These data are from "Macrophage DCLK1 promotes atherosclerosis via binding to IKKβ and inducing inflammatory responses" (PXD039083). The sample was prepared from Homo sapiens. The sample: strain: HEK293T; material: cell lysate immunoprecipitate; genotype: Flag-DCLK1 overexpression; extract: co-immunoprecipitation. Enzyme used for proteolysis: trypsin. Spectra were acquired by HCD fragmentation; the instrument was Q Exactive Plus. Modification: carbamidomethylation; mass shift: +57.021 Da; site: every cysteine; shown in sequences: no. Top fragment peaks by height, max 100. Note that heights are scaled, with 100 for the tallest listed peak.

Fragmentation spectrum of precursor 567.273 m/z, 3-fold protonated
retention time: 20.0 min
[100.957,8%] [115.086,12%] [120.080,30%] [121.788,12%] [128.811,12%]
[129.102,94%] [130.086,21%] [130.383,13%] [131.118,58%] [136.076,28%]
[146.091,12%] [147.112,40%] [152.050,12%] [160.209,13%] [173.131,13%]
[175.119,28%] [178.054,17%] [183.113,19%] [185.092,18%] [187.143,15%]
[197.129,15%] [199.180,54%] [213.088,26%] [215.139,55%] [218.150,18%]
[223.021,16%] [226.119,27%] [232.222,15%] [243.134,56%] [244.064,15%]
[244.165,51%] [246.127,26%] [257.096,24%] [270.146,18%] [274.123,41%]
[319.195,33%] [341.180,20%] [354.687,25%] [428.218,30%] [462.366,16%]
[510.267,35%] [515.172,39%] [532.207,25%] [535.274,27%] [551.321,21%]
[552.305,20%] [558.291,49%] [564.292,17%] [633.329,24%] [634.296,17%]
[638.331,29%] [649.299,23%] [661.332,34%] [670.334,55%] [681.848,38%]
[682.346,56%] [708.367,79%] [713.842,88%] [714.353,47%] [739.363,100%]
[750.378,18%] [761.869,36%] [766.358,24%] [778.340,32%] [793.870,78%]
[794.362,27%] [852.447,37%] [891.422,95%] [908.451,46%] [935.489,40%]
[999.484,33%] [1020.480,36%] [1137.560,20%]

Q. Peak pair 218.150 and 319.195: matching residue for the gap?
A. gap=101.045; residue=threonine (T); residue mass=101.048

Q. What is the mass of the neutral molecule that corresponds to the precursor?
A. With 1.00728 as the proton mass, (m/z − 1.00728) × 3 = 1698.797 Da.

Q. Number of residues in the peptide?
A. Residue count: 15.

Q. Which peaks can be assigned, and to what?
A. {"147.11": "y1", "218.15": "y2", "319.20": "y3", "535.27": "y5", "682.35": "y6", "739.36": "y7", "852.45": "y8", "999.48": "y9", "564.29": "y10++", "670.33": "y12++", "713.84": "y13++", "793.87": "y14++", "274.12": "b2", "129.10": "y1-H2O", "130.09": "y1-NH3", "935.49": "y9-CH4SO", "638.33": "y12-CH4SO++", "661.33": "y12-H2O++", "681.85": "y13-CH4SO++", "761.87": "y14-CH4SO++", "246.13": "a2", "341.18": "internal PDK", "428.22": "internal SPDK", "120.08": "immonium F"}

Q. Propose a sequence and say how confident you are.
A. ICSPDKM[Oxidation]IGFSETAK, probability 0.99

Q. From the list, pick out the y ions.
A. y1, y2, y3, y5, y6, y7, y8, y9, y10, y12, y13 and y14.

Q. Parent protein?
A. Vesicle-fusing ATPase (NSF, P46459), residues 567 to 581.

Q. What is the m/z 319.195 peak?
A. m/z 319.195 is due to y3, that is, the last 3 residues (TAK), charge 1+.